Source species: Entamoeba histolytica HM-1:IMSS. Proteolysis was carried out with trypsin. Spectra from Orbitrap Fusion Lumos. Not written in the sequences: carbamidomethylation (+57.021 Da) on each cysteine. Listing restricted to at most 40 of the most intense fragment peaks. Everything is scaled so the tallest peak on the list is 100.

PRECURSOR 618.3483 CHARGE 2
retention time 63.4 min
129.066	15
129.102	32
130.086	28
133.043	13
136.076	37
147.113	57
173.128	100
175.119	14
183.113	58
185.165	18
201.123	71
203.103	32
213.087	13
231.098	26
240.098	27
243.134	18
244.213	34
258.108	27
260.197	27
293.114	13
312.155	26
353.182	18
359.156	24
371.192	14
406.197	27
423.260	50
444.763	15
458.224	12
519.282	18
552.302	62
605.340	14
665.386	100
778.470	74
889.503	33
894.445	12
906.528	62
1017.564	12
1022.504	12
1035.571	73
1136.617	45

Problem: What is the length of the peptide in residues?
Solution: It has 10 residues.

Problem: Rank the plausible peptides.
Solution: {"VTEQIIEYIK": "99%"}

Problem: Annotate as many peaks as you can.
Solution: a2 at 173.128, y5 at 665.386, y6 at 778.470, y8 at 1035.571, b2 at 201.123, y7 at 906.528, y4 at 552.302, b2-H2O at 183.113, y1 at 147.113, y3 at 423.260, y9 at 1136.617, imm. Y at 136.076, y7-NH3 at 889.503, y1-H2O at 129.102, internal TE-CO at 203.103, y1-NH3 at 130.086, internal EQ at 258.108, internal IEY at 406.197, y2 at 260.197, internal EQ-H2O at 240.098, internal TE at 231.098, b3-H2O at 312.155, internal TEQ at 359.156, internal IE at 243.134, internal EQI-H2O at 353.182, internal IIEY at 519.282, y7-H2O++ at 444.763, internal EQI at 371.192, internal TE-H2O at 213.087, internal EY at 293.114, b4 at 458.224, y8-H2O at 1017.564

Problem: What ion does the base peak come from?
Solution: m/z 173.128 is assigned as a2, that is, the first 2 residues (VT), charge 1+, minus CO.

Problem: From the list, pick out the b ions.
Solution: b2 and b4.